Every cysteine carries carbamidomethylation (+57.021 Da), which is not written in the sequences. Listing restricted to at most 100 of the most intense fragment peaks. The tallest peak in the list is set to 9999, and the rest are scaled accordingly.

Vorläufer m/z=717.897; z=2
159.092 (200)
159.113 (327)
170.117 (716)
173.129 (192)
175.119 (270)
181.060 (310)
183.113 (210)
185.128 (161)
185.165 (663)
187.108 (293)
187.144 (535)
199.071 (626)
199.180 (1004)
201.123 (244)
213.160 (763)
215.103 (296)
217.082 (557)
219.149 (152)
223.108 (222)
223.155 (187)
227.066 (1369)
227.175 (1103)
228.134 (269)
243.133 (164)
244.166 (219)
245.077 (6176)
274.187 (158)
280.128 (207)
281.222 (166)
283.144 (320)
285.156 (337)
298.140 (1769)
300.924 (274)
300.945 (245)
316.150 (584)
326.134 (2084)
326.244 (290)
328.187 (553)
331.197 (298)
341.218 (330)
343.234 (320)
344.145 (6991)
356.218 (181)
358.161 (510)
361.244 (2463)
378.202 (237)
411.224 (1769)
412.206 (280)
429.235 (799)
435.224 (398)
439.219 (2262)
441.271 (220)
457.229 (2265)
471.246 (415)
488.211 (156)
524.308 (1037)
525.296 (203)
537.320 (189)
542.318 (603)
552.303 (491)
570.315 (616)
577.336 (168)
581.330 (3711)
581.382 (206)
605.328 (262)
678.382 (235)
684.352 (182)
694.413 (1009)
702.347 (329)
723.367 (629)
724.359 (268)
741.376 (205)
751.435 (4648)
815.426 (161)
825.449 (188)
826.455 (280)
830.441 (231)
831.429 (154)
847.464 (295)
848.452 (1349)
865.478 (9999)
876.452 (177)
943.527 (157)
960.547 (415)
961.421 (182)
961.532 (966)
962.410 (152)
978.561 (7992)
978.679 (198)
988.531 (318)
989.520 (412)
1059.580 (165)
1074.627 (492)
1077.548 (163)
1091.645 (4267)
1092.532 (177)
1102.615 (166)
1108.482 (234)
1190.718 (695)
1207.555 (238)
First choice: EDVLLNGLGYK(hib)K, likely, 70% / EDVLLNGLGYKK(hib), unlikely, 15%
Too few site-determining ions to place the modification firmly.
Observed mass: 1433.779 Da
Fragment annotation (first sequence): 185.165 [VL-CO internal], 187.108 [DV-CO internal], 199.180 [LL-CO internal], 213.160 [VL internal], 215.103 [DV internal], 217.082 [a2], 227.066 [b2-H2O], 227.175 [LL internal], 228.134 [LN internal], 245.077 [b2], 285.156 [LNG internal], 316.150 [a3], 326.134 [b3-H2O], 326.244 [VLL internal], 328.187 [DVL internal], 341.218 [LLN internal], 343.234 [y2-H2O], 344.145 [b3], 361.244 [y2], 378.202 [YK(hib) internal], 429.235 [a4], 435.224 [GYK(hib) internal], 439.219 [b4-H2O], 441.271 [DVLL internal], 457.229 [b4], 524.308 [y3], 542.318 [a5], 552.303 [b5-H2O], 570.315 [b5], 581.330 [y4], 684.352 [b6], 694.413 [y5], 723.367 [b7-H2O], 741.376 [b7], 751.435 [y6], 848.452 [y7-NH3], 865.478 [y7], 961.532 [y8-NH3], 978.561 [y8], 1074.627 [y9-NH3], 1091.645 [y9], 1190.718 [y10]

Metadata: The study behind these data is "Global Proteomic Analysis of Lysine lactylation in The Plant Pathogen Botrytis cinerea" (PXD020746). Sample details: organism: Botrytis cinerea; strain: B05.10; material: mycelium; genotype: wild type; medium: YEPD; extract: anti-lactyllysine enriched tryptic peptides. Protease for the digest: trypsin. Spectra from Q Exactive HF, fragmentation method HCD.